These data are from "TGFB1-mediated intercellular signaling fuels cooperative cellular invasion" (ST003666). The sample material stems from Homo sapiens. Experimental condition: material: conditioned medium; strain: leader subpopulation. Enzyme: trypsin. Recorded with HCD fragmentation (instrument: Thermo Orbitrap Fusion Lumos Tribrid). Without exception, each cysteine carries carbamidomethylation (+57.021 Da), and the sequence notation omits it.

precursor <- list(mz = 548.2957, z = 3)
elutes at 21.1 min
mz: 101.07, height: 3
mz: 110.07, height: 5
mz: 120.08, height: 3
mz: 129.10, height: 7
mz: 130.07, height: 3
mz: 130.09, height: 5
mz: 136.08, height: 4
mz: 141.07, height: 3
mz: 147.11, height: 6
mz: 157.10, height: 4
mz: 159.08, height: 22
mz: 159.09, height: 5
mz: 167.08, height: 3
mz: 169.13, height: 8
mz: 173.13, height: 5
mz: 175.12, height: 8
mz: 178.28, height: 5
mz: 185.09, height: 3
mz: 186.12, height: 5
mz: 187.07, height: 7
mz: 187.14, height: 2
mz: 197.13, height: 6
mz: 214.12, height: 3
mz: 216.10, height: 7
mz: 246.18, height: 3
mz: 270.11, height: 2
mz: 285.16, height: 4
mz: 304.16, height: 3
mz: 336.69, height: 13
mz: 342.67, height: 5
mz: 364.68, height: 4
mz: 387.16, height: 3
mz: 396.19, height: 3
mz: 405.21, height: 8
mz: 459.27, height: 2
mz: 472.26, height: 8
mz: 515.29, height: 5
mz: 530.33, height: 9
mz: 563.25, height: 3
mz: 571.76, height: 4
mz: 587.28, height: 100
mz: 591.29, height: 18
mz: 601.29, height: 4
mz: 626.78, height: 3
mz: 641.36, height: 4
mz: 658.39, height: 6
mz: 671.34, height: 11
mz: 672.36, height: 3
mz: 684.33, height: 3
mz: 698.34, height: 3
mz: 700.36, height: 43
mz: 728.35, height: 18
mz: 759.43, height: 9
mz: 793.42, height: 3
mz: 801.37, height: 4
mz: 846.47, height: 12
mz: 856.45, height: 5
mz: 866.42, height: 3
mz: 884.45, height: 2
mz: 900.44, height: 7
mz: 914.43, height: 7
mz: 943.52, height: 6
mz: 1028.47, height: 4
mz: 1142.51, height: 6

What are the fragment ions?
147.11 y1
246.18 y2
530.33 y5
658.39 y6
759.43 y7
846.47 y8
943.52 y9
587.28 b5
700.36 b6
884.45 b8
129.10 y1-H2O
130.09 y1-NH3
641.36 y6-NH3
173.13 a2
672.36 a6
856.45 a8
157.10 internal PS-CO
167.08 internal PS-H2O
185.09 internal PS
285.16 internal GNL
387.16 internal RDD
101.07 immonium Q

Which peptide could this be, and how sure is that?
SIRDDIPSTQGNLVK [high]

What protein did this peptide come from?
Transforming growth factor beta receptor type 3 (TGFBR3, Q03167), residues 315 to 329.

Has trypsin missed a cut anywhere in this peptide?
Uncut after R3; total 1.

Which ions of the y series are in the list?
y1, y2, y5, y6, y7, y8 and y9.

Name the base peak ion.
The signal at m/z 587.28 corresponds to b5, namely the first 5 residues (SIRDD), charge 1+.